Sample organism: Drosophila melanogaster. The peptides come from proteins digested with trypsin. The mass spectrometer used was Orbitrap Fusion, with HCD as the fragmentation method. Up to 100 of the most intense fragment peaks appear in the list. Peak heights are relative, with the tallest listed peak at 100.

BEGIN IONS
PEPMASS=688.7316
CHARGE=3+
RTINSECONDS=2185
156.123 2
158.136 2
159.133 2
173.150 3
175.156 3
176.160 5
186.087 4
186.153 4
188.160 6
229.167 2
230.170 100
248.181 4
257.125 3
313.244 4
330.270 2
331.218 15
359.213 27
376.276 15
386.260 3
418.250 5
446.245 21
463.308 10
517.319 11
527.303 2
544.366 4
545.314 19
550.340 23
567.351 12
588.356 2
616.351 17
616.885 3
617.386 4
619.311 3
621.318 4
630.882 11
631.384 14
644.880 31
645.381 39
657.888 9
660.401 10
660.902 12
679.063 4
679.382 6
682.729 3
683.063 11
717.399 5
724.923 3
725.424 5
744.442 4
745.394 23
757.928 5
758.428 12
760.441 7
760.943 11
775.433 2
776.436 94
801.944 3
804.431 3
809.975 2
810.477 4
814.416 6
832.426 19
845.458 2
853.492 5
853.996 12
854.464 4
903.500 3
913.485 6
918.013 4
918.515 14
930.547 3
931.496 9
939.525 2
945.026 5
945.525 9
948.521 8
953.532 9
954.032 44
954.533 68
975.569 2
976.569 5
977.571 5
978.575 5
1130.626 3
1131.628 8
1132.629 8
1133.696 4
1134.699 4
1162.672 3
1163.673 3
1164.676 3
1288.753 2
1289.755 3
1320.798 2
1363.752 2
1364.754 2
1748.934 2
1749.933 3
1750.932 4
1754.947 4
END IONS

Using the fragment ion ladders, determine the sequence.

The precursor is at m/z 688.7316, its charge is 3+, and its neutral mass is 2063.173 Da.

Series: y; read from: C-terminus; start: water plus a proton (19.018):
y1 376.276: +357.258 = K(+229.16)
y2 463.308: +87.032 = S
y3 550.340: +87.032 = S
y4 679.382: +129.042 = E
y5 776.436: +97.054 = P
y6 1133.696: +357.260 = K(+229.16)
What is left from the last y ion to MH+: 930.48 = a stretch that the mass alone does not identify

b series, N-terminal residue first, counted from a proton (1.007):
b1 359.213: +358.206 = E with the terminal +229.16
b2 446.245: +87.032 = S
b3 545.314: +99.069 = V
b4 616.351: +71.037 = A
b5 745.394: +129.043 = E
b6 832.426: +87.032 = S
b7 931.496: +99.070 = V
b8 1288.753: +357.257 = K(+229.16)

The matched sequence, [+229.1629]-ESVAESVK[+229.1629]PESSK[+229.1629], has a theoretical mass of 2063.172 Da.

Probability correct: 99%
Peak assignments: 230.17: cleaved tag, 331.22: a1, 359.21: b1, 376.28: y1, 418.25: a2, 446.25: b2, 463.31: y2, 517.32: a3, 527.30: b3-H2O, 544.37: internal SVK[+229.1629], 545.31: b3, 550.34: y3, 567.35: y6++, 588.36: a4, 616.35: b4, 616.89: y7++, 617.39: y7++ isotope, 644.88: b8++, 645.38: b8++ isotope, 660.40: y8++, 660.90: y8++ isotope, 679.38: y4, 682.73: prec-H2O+++, 683.06: prec-NH3+++, 717.40: a5, 724.92: y9++, 725.42: y9++ isotope, 745.39: b5, 757.93: b10++, 758.43: y5-H2O, 760.44: y10++, 760.94: y10++ isotope, 776.44: y5, 804.43: a6, 809.98: y11++, 810.48: y11++ isotope, 814.42: b6-H2O, 832.43: b6, 853.49: y12++, 903.50: a7, 913.49: b7-H2O, 931.50: b7, 1133.70: y6, 1134.70: y6 isotope, 1288.75: b8, 1289.76: b8 isotope